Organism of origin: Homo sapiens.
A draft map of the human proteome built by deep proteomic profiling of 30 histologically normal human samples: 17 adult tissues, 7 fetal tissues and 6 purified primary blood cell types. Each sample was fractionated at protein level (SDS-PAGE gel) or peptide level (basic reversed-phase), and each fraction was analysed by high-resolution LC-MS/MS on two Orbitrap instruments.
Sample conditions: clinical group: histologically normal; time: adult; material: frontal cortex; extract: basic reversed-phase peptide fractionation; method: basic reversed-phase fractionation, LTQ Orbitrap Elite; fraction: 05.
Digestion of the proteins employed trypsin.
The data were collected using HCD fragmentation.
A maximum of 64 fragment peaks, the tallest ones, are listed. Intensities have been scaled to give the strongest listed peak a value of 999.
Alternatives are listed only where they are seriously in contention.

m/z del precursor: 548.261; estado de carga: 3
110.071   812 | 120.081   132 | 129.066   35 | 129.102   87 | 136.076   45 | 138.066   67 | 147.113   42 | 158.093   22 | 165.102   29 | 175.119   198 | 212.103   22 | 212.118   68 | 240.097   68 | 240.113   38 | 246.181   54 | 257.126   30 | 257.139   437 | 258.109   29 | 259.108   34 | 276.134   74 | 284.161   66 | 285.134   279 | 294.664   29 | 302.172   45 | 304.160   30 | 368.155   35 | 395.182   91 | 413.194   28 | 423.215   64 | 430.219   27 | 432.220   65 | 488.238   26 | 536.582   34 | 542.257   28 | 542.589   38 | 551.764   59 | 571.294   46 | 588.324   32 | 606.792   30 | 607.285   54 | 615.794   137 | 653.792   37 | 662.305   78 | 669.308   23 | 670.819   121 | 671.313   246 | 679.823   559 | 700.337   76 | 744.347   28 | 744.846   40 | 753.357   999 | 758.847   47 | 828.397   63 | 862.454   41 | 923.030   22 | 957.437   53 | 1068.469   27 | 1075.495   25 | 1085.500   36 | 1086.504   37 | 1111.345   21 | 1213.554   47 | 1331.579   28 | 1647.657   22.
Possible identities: {"HFQQQEQERQER": "secure"}
Formula: C67H103N25O24 | Theoretical neutral mass: 1641.7608 Da | Explained intensity: 82% | Backbone bonds with an ion: 10 of 11 | Observed mass: 1641.761 Da
Fragment annotation: 110.07 -> imm. H; 120.08 -> imm. F; 158.09 -> y1-NH3; 175.12 -> y1; 240.10 -> QE-H2O internal; 257.13 -> QQ internal; 257.14 -> a2; 258.11 -> QE internal; 276.13 -> FQ internal; 285.13 -> b2; 294.66 -> y4^2; 304.16 -> y2; 395.18 -> b3-H2O; 413.19 -> b3; 423.22 -> y6^2; 432.22 -> y3; 542.26 -> prec-H2O^3; 542.59 -> prec-NH3^3; 551.76 -> y8^2; 571.29 -> y4-NH3; 588.32 -> y4; 606.79 -> y9-H2O^2; 607.29 -> y9-NH3^2; 615.79 -> y9^2; 669.31 -> b5; 670.82 -> y10-H2O^2; 671.31 -> y10-NH3^2; 679.82 -> y10^2; 700.34 -> y5-NH3; 744.35 -> y11-H2O^2; 744.85 -> y11-NH3^2; 753.36 -> y11^2; 828.40 -> y6-NH3; 957.44 -> y7-NH3; 1085.50 -> y8-NH3; 1086.50 -> y8-NH3+i; 1213.55 -> y9-NH3